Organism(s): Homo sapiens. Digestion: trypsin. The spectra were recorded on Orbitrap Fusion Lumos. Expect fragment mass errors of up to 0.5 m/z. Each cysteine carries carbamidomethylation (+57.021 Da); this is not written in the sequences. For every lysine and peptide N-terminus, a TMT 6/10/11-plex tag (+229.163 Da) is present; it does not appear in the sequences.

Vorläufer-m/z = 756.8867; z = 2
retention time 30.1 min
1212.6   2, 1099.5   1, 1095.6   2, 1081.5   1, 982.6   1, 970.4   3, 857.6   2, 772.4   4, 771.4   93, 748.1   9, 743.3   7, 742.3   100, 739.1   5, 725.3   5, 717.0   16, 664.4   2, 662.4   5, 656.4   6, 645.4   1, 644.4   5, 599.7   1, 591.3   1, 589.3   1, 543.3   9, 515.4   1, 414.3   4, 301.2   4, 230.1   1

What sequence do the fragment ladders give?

Neutral precursor mass: 1511.759 Da, from m/z 756.8867 at charge 2+.

y series, C-terminal residue first, counted from water plus a proton (19.018):
y ion 742.3: +723.3 = residues left unassigned
y ion 970.4: +228.1 = a gap that fits D + L/I, or E + V, or M + P, or N + N (order open)
y ion 1212.6: +242.2 = a gap that fits E + L/I, or N + Q (order open)
Remaining mass between the last y ion and MH+: 300.2 = A with the terminal +229.16

b series, N-terminal residue first, counted from a proton (1.007):
b1 301.2: +300.2 = A with the terminal +229.16
b2 414.3: +113.1 = L/I
b3 543.3: +129.0 = E
b4 656.4: +113.1 = L/I
b5 771.4: +115.0 = D
b7 982.6: +211.2 = a gap that fits N + P (order open)
b8 1095.6: +113.0 = L/I
Delta (MH+ - H2O - last b): 399.2 = residues left unassigned

Sequence with mass gaps: ALELD[211.2 Da]L[399.2 Da]. Each L may be isoleucine.

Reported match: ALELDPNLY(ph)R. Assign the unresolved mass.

- PN: calculated 211.096, observed 211.2
- Y(ph)R: calculated 399.131, observed 399.2
Whole peptide: calculated 1511.759 Da, measured 1511.759.

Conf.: 0.99
Fragment annotation:
mz,ion
742.3,y5
970.4,y7 +LD
1212.6,y9 +LE
301.2,b1 +A
414.3,b2 +L
543.3,b3 +E
656.4,b4 +L
771.4,b5 +D
982.6,b7 +PN
1095.6,b8 +L
725.3,y5-NH3
1081.5,y8-H2O
515.4,a3
748.1,p-H2O++
743.3,y5 isotope
772.4,b5 isotope